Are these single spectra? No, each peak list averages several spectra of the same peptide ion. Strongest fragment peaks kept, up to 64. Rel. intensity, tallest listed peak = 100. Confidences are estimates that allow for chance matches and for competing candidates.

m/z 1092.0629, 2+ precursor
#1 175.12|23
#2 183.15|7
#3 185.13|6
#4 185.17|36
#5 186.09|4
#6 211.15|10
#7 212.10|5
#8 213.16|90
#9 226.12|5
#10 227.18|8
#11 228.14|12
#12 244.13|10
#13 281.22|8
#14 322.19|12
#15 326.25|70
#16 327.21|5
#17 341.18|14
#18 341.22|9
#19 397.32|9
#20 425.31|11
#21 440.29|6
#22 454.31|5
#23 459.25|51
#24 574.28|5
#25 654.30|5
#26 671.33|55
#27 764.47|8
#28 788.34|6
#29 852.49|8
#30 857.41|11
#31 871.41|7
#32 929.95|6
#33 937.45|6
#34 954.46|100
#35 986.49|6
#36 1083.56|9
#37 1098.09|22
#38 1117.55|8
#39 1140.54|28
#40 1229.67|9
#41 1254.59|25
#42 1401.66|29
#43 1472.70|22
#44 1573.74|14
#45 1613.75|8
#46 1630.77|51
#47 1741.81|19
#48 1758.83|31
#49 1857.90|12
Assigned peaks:
ion	m/z
y1	175.12
a2	185.17
internal-QG	186.09
b2	213.16
internal-LL	227.18
internal-VQ	228.14
y2	322.19
b3	326.25
internal-LVQ	341.22
a4	397.32
b4	425.31
internal-LLVQ	454.31
y3	459.25
y4	574.28
y5-NH3	654.30
y5	671.33
b8-H2O	764.47
y6	857.41
y14-NH3++	871.41
y7-NH3	937.45
y7	954.46
parent-NH3++	1083.56
y8	1140.54
b11	1229.67
y9	1254.59
y10	1401.66
y11	1472.70
y12	1573.74
y13-NH3	1613.75
y13	1630.77
y14-NH3	1741.81
y14	1758.83
y15	1857.90
Leading candidate: VLLVQGTAFNWPWPDHFR (99%)
PTMs: none
Bonds covered: 16 of 17
Residues whose order the peaks leave open: V1-L2

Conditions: Sample source (organism): Escherichia coli. Precursors were fragmented using HCD.